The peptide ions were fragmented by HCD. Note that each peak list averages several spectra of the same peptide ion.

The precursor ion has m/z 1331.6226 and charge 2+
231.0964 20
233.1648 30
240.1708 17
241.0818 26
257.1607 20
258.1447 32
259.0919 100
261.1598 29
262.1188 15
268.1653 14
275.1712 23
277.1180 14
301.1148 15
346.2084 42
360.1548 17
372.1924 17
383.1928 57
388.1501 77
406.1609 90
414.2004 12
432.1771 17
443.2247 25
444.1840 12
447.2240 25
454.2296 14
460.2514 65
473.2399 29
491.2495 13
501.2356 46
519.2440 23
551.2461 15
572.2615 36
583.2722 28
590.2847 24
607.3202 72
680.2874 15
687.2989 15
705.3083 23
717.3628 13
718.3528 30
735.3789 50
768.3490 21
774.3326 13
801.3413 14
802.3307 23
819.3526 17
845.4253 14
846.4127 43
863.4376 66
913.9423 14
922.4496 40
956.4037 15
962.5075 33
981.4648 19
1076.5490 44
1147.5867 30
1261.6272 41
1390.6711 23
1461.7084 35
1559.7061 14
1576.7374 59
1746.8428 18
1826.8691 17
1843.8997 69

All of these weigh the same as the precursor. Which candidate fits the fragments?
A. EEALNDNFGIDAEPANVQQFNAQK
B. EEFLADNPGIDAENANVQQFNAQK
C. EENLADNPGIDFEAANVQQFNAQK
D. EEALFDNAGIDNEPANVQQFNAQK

B, sequence EEFLADNPGIDAENANVQQFNAQK.

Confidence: 0.99
Fragment assignments:
275.1712  y2
346.2084  y3
460.2514  y4
607.3202  y5
735.3789  y6
863.4376  y7
962.5075  y8
1076.5490  y9
1147.5867  y10
1261.6272  y11
1390.6711  y12
1461.7084  y13
1576.7374  y14
1746.8428  y16
1843.8997  y17
922.4496  y17 2+
259.0919  b2
406.1609  b3
519.2440  b4
590.2847  b5
705.3083  b6
819.3526  b7
257.1607  y2-H2O
258.1447  y2-NH3
443.2247  y4-NH3
718.3528  y6-NH3
846.4127  y7-NH3
1559.7061  y14-NH3
1826.8691  y17-NH3
913.9423  y17-NH3 2+
241.0818  b2-H2O
388.1501  b3-H2O
501.2356  b4-H2O
687.2989  b6-H2O
801.3413  b7-H2O
802.3307  b7-NH3
956.4037  b9-NH3
231.0964  a2
491.2495  a4
233.1648  int FL-CO
261.1598  int FL
262.1188  int FN
268.1653  int PGI
277.1180  int EF
301.1148  int ADN
383.1928  int PGID
414.2004  int LADN
447.2240  int FLAD
454.2296  int PGIDA
583.2722  int PGIDAE